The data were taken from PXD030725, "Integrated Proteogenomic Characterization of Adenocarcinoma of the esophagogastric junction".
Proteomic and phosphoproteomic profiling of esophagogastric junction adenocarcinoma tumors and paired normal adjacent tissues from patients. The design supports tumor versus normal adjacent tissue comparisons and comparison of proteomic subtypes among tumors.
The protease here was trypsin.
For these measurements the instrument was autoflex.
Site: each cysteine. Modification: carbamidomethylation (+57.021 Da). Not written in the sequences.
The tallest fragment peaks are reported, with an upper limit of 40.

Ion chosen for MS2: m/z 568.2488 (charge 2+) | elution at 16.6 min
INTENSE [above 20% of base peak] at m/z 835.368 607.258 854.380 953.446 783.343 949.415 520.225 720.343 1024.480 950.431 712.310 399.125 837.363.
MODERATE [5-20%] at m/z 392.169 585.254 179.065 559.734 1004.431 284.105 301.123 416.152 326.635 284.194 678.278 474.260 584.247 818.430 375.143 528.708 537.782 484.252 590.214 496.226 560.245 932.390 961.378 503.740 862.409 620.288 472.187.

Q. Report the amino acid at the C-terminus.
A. Arginine, R.

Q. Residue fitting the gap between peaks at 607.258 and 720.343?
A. The distance between the peaks is 113.085, which fits the residue mass of leucine or isoleucine (L/I), 113.084.

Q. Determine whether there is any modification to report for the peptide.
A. Negative.

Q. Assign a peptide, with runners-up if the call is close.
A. WNDISQCGR 0.99

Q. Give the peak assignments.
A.
- 835.37: y7
- 607.26: y5
- 949.42: y8
- 520.23: y4
- 720.34: y6
- 399.13: b3-NH3
- 392.17: y3
- 559.73: p-NH3(2+)
- 284.11: b2-NH3
- 416.15: b3
- 375.14: y3-NH3
- 932.39: y8-NH3
- 961.38: b8

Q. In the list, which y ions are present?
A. y3, y4, y5, y6, y7 and y8.

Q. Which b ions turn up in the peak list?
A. b3 and b8.